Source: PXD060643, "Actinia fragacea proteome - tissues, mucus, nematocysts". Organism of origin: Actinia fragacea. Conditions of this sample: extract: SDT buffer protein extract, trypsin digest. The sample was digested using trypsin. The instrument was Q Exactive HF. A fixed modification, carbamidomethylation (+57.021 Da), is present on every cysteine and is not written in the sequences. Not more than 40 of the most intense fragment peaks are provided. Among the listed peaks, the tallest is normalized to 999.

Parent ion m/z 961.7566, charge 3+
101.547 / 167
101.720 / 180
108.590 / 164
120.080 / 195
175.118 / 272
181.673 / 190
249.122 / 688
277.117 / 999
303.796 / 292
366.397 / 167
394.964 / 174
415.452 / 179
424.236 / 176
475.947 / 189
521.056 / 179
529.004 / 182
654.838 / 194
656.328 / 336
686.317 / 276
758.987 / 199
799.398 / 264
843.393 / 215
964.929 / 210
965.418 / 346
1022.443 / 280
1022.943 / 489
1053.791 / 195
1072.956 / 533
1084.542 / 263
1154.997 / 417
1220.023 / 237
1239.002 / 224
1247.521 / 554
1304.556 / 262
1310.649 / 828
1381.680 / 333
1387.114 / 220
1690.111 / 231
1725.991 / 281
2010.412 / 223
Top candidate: EFLGEYTDDESSEAPEWVHEETKR - 90%
Modified residues: none
Formula: C125H179N31O48
Bonds covered: 10 of 23
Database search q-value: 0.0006
Protein: Reticulocalbin-3 (LOC116294961, A0A6P8HQ76)
Protein positions: 208-231
Order not shown by the fragments: E1-F2, G4-Y6, D9-E13, P15-E16, W17-V18, H19-K23
Marked peaks: 277.117 (b2) | 1310.649 (y10) | 249.122 (a2) | 1247.521 (y21++) | 1072.956 (y18++) | 1022.943 (y17++ M+1) | 1381.680 (y11) | 1022.443 (y17++) | 175.118 (y1) | 799.398 (y6) | 1084.542 (y8) | 1239.002 (y21-NH3++) | 964.929 (y16++) | 120.080 (Imm-F)